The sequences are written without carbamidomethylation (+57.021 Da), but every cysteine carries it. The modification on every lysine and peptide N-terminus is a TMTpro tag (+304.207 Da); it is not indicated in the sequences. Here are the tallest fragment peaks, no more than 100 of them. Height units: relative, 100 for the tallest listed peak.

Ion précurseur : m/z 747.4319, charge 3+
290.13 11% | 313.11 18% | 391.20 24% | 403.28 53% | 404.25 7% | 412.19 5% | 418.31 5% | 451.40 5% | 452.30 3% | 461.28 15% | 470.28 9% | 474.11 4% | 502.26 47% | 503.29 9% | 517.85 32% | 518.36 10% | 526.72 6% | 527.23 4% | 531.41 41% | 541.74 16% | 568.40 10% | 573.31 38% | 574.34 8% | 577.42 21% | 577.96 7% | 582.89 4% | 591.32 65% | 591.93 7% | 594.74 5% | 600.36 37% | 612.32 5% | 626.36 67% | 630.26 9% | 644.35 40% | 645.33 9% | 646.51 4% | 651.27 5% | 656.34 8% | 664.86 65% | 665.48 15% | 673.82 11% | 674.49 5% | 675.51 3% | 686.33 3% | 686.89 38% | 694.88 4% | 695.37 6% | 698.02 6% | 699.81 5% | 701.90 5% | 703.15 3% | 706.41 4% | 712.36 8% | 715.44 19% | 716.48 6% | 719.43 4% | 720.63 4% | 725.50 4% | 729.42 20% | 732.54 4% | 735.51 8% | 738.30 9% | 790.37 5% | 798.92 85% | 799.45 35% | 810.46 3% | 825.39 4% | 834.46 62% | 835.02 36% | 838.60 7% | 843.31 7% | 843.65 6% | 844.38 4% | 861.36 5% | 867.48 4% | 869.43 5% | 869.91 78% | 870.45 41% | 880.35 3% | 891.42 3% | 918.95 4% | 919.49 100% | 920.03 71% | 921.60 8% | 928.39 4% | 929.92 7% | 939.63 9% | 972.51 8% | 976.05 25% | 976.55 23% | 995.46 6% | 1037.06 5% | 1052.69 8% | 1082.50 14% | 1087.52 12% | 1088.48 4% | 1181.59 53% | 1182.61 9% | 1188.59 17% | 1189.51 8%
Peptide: LLPPLTITDEQAAAVLDR [65%]; LLPPLTLTDEQAAAVLDR [30%]
Measured neutral mass: 2239.274 Da
Explained peaks, taking the likeliest candidate: 290.13 [y2], 403.28 [y3], 502.26 [y4], 573.31 [y5], 644.35 [y6], 715.44 [y7], 972.51 [y9], 1087.52 [y10], 1188.59 [y11], 594.74 [y11^2], 701.90 [y13^2], 418.31 [b1], 531.41 [b2], 725.50 [b4], 838.60 [b5], 939.63 [b6], 470.28 [b6^2], 1052.69 [b7], 577.42 [b8^2], 798.92 [b12^2], 834.46 [b13^2], 869.91 [b14^2], 919.49 [b15^2], 976.05 [b16^2], 921.60 [b6-H2O], 600.36 [a3], 404.25 [y3 iso1], 503.29 [y4 iso1], 574.34 [y5 iso1], 645.33 [y6 iso1], 716.48 [y7 iso1], 1088.48 [y10 iso1], 1189.51 [y11 iso1]

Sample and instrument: The biological material was derived from Streptomyces formicae. Recorded for this sample: material: whole-cell biomass; medium: SFM agar; time: 5 days growth. Proteolytic enzyme: trypsin. Fragment spectra were generated by CID and measured on Orbitrap Eclipse. Fragments were measured at unit resolution, so match them within 0.5 m/z.